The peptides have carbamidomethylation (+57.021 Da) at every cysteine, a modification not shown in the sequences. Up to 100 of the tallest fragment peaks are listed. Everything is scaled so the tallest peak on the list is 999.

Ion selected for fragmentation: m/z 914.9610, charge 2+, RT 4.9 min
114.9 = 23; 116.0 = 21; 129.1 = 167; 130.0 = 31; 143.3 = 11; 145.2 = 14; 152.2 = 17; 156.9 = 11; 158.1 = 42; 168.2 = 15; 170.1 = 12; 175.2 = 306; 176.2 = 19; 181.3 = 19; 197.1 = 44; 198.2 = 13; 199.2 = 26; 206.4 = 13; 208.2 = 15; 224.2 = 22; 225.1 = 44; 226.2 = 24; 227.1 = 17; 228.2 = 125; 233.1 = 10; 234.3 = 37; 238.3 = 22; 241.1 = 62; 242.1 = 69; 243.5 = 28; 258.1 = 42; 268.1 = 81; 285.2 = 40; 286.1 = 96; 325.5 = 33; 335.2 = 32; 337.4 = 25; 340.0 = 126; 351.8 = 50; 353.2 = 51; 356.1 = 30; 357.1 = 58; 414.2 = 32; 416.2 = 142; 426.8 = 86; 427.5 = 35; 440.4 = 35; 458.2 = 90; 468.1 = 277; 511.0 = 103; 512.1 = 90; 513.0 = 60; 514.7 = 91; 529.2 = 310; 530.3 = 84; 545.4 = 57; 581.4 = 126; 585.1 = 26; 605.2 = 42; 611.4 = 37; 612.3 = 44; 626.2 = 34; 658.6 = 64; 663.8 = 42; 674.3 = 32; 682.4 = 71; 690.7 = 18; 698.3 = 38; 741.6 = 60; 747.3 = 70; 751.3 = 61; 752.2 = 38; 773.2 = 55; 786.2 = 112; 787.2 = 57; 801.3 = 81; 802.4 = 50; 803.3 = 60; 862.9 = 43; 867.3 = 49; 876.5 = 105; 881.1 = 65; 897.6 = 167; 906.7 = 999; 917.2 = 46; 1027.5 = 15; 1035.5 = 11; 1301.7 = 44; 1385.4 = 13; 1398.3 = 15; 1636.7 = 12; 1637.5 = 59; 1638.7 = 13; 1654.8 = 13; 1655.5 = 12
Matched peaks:
175.2: y_1 +R
416.2: y_3 +IK
545.4: y_4 +E
674.3: y_5 +E
414.2: b_3 +QRE
529.2: b_4 +D
786.2: b_6 +QE
1027.5: b_8 +QL
514.7: b_8^2
1654.8: b_13
158.1: y_1-NH3
286.1: y_2-NH3
268.1: b_2-NH3
511.0: b_4-H2O
1636.7: b_13-H2O
458.2: y_7^2 or b_7^2
530.3: b_4 M+1
787.2: b_6 M+1
First choice: QREDQEQLQEEIKR (0.99)
Mods: none; Formula: C74H125N25O29; Calculated mass: 1827.9075 Da; Precursor error: -0.0 ppm; Bonds covered: 8 of 13; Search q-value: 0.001

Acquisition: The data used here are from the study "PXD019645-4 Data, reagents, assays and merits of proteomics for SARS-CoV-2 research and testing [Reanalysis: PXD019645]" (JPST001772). The enzyme used for digestion was trypsin. Tandem mass spectra were obtained on Orbitrap Fusion Lumos. MS2 resolution: low (0.5 m/z tolerance).